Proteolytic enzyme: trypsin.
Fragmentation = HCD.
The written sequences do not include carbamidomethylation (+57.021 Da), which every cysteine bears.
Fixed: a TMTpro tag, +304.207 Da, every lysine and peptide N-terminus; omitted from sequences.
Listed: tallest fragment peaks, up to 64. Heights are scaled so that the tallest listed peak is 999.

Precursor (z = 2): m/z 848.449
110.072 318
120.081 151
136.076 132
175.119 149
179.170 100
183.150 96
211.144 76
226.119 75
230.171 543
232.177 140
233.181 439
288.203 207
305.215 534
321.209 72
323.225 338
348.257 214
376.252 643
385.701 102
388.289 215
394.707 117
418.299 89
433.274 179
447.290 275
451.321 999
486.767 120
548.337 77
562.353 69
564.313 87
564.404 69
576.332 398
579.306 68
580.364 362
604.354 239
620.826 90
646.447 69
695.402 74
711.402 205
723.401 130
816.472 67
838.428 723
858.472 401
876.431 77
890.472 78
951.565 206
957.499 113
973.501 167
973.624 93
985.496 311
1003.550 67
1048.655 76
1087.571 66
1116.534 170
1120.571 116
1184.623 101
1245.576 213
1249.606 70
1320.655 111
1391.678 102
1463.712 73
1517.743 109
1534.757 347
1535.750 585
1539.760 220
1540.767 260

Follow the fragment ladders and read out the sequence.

The precursor at m/z 848.449, charge 2+, has a neutral mass of 1694.883 Da.

The y-ion series, read from the C-terminus, with a start of 19.018 (water plus a proton):
y1 451.321: +432.303 = K(+304.21)
y2 580.364: +129.043 = E
y3 711.402: +131.038 = M
y4 858.472: +147.070 = F
y5 973.501: +115.029 = D
y6 1120.571: +147.070 = F
y7 1249.606: +129.035 = E
y8 1320.655: +71.049 = A
MH+ exceeds the last y ion by 375.24, corresponding to A with the terminal +304.21

Here is the b series, read from the N-terminus and starting from a proton (1.007):
b1 376.252: +375.245 = A with the terminal +304.21
b2 447.290: +71.038 = A
b3 576.332: +129.042 = E
b4 723.401: +147.069 = F
b5 838.428: +115.027 = D
b6 985.496: +147.068 = F
b7 1116.534: +131.038 = M
b8 1245.576: +129.042 = E
What remains between the final b ion and the whole peptide (MH+, less water)? 432.30 = K(+304.21)

The spectrum is assigned to AAEFDFMEK, calculated mass 1694.883 Da.

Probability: 0.99
Assignments: 451.321 y1 +K | 580.364 y2 +E | 711.402 y3 +M | 858.472 y4 +F | 973.501 y5 +D | 1120.571 y6 +F | 1249.606 y7 +E | 1320.655 y8 +A | 376.252 b1 +A | 447.290 b2 +A | 576.332 b3 +E | 723.401 b4 +F | 838.428 b5 +D | 985.496 b6 +F | 1116.534 b7 +M | 1245.576 b8 +E | 562.353 y2-H2O | 348.257 a1 | 548.337 a3 | 695.402 a4 | 957.499 a6 | 120.081 immonium F | 305.215 cleaved tag